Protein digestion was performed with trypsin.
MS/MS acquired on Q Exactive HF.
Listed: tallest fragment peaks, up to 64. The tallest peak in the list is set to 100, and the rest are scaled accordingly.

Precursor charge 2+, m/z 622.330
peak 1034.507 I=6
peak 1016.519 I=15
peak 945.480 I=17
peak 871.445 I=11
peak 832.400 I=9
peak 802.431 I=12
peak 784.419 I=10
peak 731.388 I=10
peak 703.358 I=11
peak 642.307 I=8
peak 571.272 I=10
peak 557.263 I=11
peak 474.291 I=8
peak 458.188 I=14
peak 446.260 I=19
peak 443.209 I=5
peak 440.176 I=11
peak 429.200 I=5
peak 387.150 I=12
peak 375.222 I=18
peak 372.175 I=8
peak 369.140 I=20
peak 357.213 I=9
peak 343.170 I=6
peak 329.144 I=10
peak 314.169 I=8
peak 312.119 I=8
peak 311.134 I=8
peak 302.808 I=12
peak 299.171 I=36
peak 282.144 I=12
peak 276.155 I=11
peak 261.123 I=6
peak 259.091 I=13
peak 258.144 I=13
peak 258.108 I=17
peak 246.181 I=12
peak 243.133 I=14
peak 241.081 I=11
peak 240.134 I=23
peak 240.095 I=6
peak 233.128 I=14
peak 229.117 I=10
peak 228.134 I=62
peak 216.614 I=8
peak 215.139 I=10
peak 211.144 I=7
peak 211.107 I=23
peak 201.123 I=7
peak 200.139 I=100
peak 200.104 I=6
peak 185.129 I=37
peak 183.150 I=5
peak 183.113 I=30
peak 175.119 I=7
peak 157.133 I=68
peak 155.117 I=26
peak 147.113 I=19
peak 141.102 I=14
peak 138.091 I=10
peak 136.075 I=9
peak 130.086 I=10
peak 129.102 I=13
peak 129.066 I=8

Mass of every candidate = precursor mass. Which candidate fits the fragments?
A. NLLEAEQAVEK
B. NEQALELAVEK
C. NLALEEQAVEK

Pick C, NLALEEQAVEK. Matches among the b and y ions: 7 for A, 4 for B and 10 for C.

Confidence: 0.99
Assigned peaks: {"y1-H2O": 129.102, "y1-NH3": 130.086, "y1": 147.113, "a2": 200.139, "b2-NH3": 211.107, "b2": 228.134, "y2-H2O": 258.144, "y2": 276.155, "b3-NH3": 282.144, "b3": 299.171, "EQA-H2O internal": 311.134, "ALE internal": 314.169, "EQA internal": 329.144, "y3-H2O": 357.213, "EEQ-H2O internal": 369.140, "LEE internal": 372.175, "y3": 375.222, "EEQ internal": 387.150, "ALEE internal": 443.209, "y4": 446.260, "EEQA internal": 458.188, "y6": 703.358, "y7": 832.400, "y8": 945.480, "y9": 1016.519}